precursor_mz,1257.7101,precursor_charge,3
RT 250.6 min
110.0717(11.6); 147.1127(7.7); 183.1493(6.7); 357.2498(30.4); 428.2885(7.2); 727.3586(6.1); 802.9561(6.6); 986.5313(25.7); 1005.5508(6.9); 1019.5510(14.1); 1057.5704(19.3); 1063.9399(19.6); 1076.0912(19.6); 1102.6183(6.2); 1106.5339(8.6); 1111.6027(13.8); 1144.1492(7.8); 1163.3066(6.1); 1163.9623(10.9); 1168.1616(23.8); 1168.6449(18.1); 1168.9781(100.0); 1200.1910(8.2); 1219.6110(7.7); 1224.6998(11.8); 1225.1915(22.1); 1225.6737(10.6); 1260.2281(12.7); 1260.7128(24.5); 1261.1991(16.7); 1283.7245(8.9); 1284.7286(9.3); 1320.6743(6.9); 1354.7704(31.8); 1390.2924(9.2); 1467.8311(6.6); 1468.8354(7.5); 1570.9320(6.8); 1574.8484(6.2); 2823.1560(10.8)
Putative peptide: HKSLDPSNLEHLITPLVTIGHIALLAPDQFAAPLK as its M+1 isotope, probability 90%
Modified residues: none | Formula: C174H281N45O48 | Monoisotopic mass: 3769.0931 Da | Intensity explained: 47% | Backbone bonds with an ion: 11 of 34 | Precursor neutral mass: 3770.108 Da (M+1 peak)
Explained peaks: 110.0717 imm(H); 147.1127 y1+; 357.2498 y3+; 428.2885 y4+; 802.9561 y15++; 986.5313 y9+; 1057.5704 y10+; 1168.9781 y33+++; 1200.1910 y23++; 1283.7245 y12+; 1284.7286 y12+ isotope; 1354.7704 y13+; 1467.8311 y14+; 1468.8354 y14+ isotope

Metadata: Source organism: Homo sapiens. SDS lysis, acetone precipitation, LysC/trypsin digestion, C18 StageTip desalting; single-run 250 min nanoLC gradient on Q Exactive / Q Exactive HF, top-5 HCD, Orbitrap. Sample conditions: material: cell line; strain: TOV112D. Fragmented using HCD.